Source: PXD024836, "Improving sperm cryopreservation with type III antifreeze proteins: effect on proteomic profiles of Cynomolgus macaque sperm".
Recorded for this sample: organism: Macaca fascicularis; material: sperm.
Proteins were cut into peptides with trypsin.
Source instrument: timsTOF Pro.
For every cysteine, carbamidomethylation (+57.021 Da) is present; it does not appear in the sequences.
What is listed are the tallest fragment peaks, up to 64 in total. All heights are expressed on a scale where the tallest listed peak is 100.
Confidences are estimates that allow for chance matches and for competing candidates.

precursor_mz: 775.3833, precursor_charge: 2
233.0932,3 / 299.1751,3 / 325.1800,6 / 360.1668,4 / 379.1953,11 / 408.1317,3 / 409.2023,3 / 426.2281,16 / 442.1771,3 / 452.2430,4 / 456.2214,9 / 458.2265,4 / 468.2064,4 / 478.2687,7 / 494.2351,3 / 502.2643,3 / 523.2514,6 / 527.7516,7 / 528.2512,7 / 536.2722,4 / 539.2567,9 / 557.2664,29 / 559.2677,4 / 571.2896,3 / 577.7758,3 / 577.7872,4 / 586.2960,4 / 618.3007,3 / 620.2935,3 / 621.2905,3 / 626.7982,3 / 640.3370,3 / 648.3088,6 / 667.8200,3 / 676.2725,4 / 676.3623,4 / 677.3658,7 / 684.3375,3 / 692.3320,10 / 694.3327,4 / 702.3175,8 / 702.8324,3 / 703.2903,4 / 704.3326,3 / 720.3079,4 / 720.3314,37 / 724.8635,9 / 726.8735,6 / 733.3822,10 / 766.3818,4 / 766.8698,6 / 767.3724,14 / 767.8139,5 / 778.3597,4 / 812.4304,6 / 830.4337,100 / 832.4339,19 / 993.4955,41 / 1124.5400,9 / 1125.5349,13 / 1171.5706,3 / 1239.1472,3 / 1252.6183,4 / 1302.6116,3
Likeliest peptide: TPVQMYPGPTVMTK
Confidence: 99%
Cleavages seen: 10 of 13
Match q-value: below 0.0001
Measured neutral mass: 1548.752 Da
Assigned peaks:
- 233.0932: int MT
- 379.1953: y3
- 409.2023: b4-NH3
- 426.2281: b4
- 452.2430: int PGPTV
- 456.2214: int PVQM
- 478.2687: y4
- 539.2567: b5-H2O
- 557.2664: b5
- 626.7982: y11²⁺
- 667.8200: y12-NH3²⁺
- 676.3623: y6
- 692.3320: a6
- 702.3175: b6-H2O
- 703.2903: b6-NH3
- 720.3314: b6
- 724.8635: y13²⁺
- 733.3822: y7
- 766.3818: prec-H2O²⁺
- 766.8698: prec-NH3²⁺
- 812.4304: y8-H2O
- 830.4337: y8
- 993.4955: y9
- 1124.5400: y10
- 1125.5349: y10 iso1
- 1171.5706: b11
- 1302.6116: b12